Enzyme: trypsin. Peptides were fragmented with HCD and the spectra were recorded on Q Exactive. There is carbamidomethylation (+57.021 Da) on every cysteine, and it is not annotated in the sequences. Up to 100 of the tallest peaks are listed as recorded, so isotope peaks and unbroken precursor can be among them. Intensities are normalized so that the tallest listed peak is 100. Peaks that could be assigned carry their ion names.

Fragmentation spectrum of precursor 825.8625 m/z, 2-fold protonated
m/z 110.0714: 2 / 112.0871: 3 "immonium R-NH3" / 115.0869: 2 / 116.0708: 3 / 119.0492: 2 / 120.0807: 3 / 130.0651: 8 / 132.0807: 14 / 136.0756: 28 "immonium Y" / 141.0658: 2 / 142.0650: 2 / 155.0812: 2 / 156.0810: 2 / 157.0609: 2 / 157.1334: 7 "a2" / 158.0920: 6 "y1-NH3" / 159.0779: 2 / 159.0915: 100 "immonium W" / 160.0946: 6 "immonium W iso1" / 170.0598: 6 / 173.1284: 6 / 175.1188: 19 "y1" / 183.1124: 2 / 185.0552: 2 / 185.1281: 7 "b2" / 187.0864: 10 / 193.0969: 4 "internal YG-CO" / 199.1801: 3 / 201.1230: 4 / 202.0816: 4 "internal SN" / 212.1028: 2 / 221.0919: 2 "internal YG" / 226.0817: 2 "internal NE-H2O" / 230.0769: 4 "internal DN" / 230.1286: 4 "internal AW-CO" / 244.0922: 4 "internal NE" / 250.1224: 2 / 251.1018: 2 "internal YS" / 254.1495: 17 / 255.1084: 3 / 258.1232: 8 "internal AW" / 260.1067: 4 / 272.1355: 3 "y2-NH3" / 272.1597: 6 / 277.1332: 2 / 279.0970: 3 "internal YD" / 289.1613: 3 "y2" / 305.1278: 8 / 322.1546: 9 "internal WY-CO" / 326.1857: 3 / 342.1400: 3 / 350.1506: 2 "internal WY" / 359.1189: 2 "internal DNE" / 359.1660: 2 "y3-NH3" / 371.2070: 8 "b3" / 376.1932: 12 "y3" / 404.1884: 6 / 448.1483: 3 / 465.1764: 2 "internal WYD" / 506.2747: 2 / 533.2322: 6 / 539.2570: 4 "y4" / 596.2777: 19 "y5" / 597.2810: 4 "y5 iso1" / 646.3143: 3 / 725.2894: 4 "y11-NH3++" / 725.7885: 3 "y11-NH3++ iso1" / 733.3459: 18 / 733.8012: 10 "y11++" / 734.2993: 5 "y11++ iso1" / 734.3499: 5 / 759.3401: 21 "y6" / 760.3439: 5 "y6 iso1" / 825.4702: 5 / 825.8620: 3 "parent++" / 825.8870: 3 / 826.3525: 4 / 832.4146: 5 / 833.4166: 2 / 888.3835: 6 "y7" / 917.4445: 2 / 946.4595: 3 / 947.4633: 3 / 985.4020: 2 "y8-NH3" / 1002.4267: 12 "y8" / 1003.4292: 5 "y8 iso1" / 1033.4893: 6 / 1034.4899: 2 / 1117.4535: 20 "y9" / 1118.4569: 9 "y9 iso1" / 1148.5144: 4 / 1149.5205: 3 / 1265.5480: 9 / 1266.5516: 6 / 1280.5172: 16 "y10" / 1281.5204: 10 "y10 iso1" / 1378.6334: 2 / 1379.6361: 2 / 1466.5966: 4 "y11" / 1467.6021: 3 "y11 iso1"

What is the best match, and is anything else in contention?
IAWYDNEYGYSNR
ID confidence: 99%

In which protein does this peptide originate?
Glyceraldehyde-3-phosphate dehydrogenase (G3PD, P48812), residues 316 to 328 (not unique: other genes encoding it, 1).

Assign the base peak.
Ion: immonium W. m/z: 159.0915. Corresponds to the immonium ion of tryptophan.

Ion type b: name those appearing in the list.
b2 and b3.